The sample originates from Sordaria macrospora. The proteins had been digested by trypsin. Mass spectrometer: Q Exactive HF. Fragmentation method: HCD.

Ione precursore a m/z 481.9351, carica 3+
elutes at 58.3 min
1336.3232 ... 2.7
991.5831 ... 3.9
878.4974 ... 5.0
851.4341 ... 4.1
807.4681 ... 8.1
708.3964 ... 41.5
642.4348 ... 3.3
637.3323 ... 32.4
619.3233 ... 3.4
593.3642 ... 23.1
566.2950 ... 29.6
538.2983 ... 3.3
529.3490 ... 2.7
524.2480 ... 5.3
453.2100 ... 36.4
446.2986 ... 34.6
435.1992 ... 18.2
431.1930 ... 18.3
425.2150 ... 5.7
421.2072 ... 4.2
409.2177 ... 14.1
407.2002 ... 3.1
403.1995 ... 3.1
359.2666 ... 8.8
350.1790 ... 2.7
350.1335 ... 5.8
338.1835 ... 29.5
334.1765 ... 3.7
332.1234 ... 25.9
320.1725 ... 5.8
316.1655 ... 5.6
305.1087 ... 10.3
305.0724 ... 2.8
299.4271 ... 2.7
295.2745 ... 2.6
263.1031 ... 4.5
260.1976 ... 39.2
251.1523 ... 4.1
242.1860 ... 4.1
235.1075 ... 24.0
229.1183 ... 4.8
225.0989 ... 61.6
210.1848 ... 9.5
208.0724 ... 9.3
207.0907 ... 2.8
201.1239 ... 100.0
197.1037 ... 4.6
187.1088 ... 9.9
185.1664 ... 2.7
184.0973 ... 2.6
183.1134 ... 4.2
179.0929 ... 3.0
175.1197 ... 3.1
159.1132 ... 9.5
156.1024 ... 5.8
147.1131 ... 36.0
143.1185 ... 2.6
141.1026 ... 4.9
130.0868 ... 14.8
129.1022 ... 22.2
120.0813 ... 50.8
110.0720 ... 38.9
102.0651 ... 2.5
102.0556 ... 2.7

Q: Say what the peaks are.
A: {"147.1131": "y1", "260.1976": "y2", "359.2666": "y3", "446.2986": "y4", "593.3642": "y5", "708.3964": "y6", "807.4681": "y7", "878.4974": "y8", "991.5831": "y9", "229.1183": "b2", "453.2100": "b4", "566.2950": "b5", "637.3323": "b6", "851.4341": "b8", "129.1022": "y1-H2O", "130.0868": "y1-NH3", "242.1860": "y2-H2O", "435.1992": "b4-H2O", "619.3233": "b6-H2O", "201.1239": "a2", "425.2150": "a4", "538.2983": "a5", "159.1132": "int(SV-CO)", "187.1088": "int(SV)", "197.1037": "int(SH-CO)", "225.0989": "int(SH)", "235.1075": "int(FS)", "251.1523": "int(HI)", "263.1031": "int(N(deam)F)", "316.1655": "int(FSV-H2O)", "320.1725": "int(LSH-H2O)", "332.1234": "int(N(deam)FS-H2O)", "334.1765": "int(FSV)", "338.1835": "int(LSH)", "350.1335": "int(N(deam)FS)", "409.2177": "int(SHIA)", "110.0720": "imm(H)", "120.0813": "imm(F)"}

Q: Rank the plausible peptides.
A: DLSHIAVN(deam)FSVIK
Estimated probability: 99%

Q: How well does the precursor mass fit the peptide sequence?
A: Using the theoretical m/z of 481.9329, one obtains an error of +4.5 ppm.